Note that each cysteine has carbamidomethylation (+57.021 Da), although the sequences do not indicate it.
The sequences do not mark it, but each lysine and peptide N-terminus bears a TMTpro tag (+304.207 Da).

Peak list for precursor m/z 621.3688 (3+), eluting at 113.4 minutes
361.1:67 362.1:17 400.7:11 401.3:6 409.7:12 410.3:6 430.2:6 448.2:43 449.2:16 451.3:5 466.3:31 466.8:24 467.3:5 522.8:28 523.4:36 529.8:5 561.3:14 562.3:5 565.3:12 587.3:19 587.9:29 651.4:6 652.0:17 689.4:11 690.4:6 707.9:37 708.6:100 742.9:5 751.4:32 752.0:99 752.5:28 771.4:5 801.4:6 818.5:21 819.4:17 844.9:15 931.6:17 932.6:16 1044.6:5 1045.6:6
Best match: SVLTLLLEQLSGER
P(correct): 99%
Modified residues: only the fixed ones; Calculated mass: 1861.0845 Da; Mass error: +0.0 ppm; Backbone bonds with an ion: 7 of 13; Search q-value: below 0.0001; Protein match: C-terminal domain of CinA-like protein, YdeJ (KY5_5882, A0A291QGG9); Protein positions: 165-178; Taxon: Streptomyces formicae; Measured neutral mass: 1861.085 Da; Order not shown by the fragments: S1-L6, G12-E13
Ions assigned: 361.1 [y3], 362.1 [y3 13C], 409.7 [y7^2+], 430.2 [y4-H2O], 448.2 [y4], 449.2 [y4 13C], 466.3 [y8^2+], 522.8 [y9^2+ or b7^2+], 561.3 [y5], 562.3 [y5 13C], 587.9 [b8^2+], 651.4 [b9^2+], 689.4 [y6], 690.4 [y6 13C], 707.9 [b10^2+], 752.0 [b11^2+], 801.4 [y7-NH3], 818.5 [y7 or b5], 844.9 [b13^2+], 931.6 [b6]

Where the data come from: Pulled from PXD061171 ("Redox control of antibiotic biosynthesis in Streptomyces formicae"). The sample analysed here came from Streptomyces formicae. Experimental condition: material: whole-cell biomass; medium: SFM agar; time: 5 days growth. The protease here was trypsin. Instrument: Orbitrap Eclipse (fragmentation by CID). Fragments were measured at unit resolution, so match them within 0.5 m/z.